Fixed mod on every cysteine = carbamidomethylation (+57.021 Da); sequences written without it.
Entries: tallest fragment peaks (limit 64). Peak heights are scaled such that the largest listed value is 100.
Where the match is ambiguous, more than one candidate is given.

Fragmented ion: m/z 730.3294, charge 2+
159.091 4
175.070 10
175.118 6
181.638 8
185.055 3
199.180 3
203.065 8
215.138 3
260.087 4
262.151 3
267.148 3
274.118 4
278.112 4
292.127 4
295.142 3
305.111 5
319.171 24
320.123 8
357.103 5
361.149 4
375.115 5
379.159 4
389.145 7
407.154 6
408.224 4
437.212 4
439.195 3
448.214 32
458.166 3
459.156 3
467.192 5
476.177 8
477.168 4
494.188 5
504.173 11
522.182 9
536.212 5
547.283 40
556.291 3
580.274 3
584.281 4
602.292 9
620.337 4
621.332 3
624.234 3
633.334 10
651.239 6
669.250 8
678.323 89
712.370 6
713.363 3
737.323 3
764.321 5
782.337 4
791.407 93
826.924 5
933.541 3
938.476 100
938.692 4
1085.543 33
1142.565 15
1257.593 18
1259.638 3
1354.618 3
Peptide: DSN(+0.98)GFFLMVEGSR
Chance of being right: 99%
Other candidates: none close
Modifications: deamidation on N3; Molecular formula: C63H94N16O22S; Error: -0.5 ppm; Explained intensity: 79%; Bonds covered: 11 of 12; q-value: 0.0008; Protein's organism: Saccharomyces cerevisiae; Residues the ladder does not order: D1-S2
Fragment assignments:
  175.070 a2
  175.118 y1
  185.055 b2-H2O
  203.065 b2
  260.087 int(SN(+0.98)G)
  262.151 y2
  267.148 int(FF-CO)
  295.142 int(FF)
  319.171 y3
  320.123 int(N(+0.98)GF)
  357.103 b4-H2O
  375.115 b4
  407.154 int(SN(+0.98)GF)
  408.224 int(FFL)
  448.214 y4
  467.192 int(N(+0.98)GFF)
  494.188 a5
  504.173 b5-H2O
  522.182 b5
  547.283 y5
  651.239 b6-H2O
  669.250 b6
  678.323 y6
  764.321 b7-H2O
  782.337 b7
  791.407 y7
  938.476 y8
  1085.543 y9
  1142.565 y10
  1257.593 y11

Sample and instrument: The biological source of the sample is Saccharomyces cerevisiae. Conditions of this sample: strain: BY4741; material: isolated vacuoles; genotype: vps35 deletion; time: stationary phase. Proteolytic enzyme: trypsin. The instrument was Orbitrap Eclipse, and the fragmentation method was HCD.